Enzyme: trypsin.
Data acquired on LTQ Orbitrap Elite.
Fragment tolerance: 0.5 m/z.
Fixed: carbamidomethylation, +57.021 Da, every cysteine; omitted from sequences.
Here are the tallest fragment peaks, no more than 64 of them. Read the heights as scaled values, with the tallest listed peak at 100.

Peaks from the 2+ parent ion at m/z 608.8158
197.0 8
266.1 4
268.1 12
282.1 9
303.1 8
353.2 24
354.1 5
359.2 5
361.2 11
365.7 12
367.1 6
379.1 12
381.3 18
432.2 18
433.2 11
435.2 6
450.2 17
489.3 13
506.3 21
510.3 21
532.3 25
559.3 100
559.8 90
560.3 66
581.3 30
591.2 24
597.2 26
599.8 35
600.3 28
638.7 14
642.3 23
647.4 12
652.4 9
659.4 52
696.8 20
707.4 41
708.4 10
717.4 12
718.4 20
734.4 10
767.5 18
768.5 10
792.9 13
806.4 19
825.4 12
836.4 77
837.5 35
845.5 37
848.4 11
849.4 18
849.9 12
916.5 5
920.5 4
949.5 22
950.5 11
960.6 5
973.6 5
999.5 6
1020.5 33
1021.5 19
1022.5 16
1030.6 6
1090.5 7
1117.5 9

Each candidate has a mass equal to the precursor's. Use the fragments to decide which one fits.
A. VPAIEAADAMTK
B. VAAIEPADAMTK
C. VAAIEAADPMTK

A: VPAIEAADAMTK.

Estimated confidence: firm, 99%
Assigned peaks:
b2: 197.0
b3: 268.1
a4: 353.2
y3-H2O: 361.2
y3: 379.1
b4: 381.3
y4: 450.2
b5: 510.3
y11²⁺: 559.3
b6: 581.3
precursor-H2O²⁺: 599.8
b7: 652.4
y7: 707.4
y7 isotope: 708.4
b8: 767.5
b8 isotope: 768.5
y8: 836.4
y8 isotope: 837.5
y9: 949.5
y9 isotope: 950.5
y10: 1020.5
y10 isotope: 1021.5
y11: 1117.5